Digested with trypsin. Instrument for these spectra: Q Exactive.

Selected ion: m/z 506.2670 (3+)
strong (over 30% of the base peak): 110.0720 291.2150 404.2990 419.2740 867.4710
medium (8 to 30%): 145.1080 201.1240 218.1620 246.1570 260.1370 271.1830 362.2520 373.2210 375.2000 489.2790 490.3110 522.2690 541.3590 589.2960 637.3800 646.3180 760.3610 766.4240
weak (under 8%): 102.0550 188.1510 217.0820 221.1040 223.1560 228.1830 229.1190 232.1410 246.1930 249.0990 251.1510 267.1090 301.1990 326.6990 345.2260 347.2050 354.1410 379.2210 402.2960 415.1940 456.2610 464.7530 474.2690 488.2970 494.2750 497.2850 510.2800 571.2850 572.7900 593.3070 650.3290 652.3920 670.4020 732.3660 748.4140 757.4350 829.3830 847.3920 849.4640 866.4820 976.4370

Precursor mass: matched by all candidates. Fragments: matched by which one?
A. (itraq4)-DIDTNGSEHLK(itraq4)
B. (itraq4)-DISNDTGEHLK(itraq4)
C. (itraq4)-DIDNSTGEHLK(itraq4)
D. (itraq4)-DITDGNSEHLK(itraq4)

(itraq4)-DITDGNSEHLK(itraq4), labeled D. Count of matched b and y ions: 15 for A, 10 for B, 10 for C and 18 for D.

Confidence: 99%
Identified fragments: [(102.0550, "Imm-E"), (110.0720, "Imm-H"), (145.1080, "cleaved tag"), (217.0820, "internal-TD"), (223.1560, "internal-HL-CO"), (232.1410, "a1"), (249.0990, "internal-EH-H2O"), (251.1510, "internal-HL"), (260.1370, "b1"), (267.1090, "internal-EH"), (271.1830, "y3²⁺"), (291.2150, "y1"), (326.6990, "y4-H2O²⁺"), (345.2260, "a2"), (354.1410, "internal-SEH"), (373.2210, "b2"), (379.2210, "y5²⁺"), (404.2990, "y2"), (456.2610, "b3-H2O"), (464.7530, "y7²⁺"), (474.2690, "b3"), (522.2690, "y8²⁺"), (541.3590, "y3"), (571.2850, "b4-H2O"), (572.7900, "y9²⁺"), (589.2960, "b4"), (646.3180, "b5"), (652.3920, "y4-H2O"), (670.4020, "y4"), (732.3660, "a6"), (757.4350, "y5"), (760.3610, "b6"), (829.3830, "b7-H2O"), (847.3920, "b7"), (976.4370, "b8")]